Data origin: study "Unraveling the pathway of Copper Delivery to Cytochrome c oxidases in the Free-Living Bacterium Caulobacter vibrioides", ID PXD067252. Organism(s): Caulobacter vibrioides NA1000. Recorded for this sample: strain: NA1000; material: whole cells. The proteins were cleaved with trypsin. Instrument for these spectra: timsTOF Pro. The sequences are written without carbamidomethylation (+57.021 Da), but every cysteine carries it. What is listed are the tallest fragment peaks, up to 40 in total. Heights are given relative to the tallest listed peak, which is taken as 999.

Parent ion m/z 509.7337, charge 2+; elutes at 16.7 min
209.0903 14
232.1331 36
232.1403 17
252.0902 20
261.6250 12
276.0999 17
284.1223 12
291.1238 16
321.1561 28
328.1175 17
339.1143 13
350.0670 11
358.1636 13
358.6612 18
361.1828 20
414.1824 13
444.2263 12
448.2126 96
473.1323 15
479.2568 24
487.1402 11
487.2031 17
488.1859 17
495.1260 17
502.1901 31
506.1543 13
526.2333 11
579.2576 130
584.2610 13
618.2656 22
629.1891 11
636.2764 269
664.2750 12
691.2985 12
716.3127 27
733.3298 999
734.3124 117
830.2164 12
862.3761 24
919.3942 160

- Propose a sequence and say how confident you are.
  VGEPGMSEGR
P(correct): 99%

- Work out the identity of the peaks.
  y2 at 232.14, y3 at 361.18, y4 at 448.21, y5 at 579.26, y6 at 636.28, y7 at 733.33, y8 at 862.38, y9 at 919.39, y6-H2O at 618.27, y7-H2O^2 at 358.16, internal GMS at 276.10, internal GEP at 284.12

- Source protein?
  Chromosome-partitioning protein ParB (parB, B8GW30), residues 6 to 15.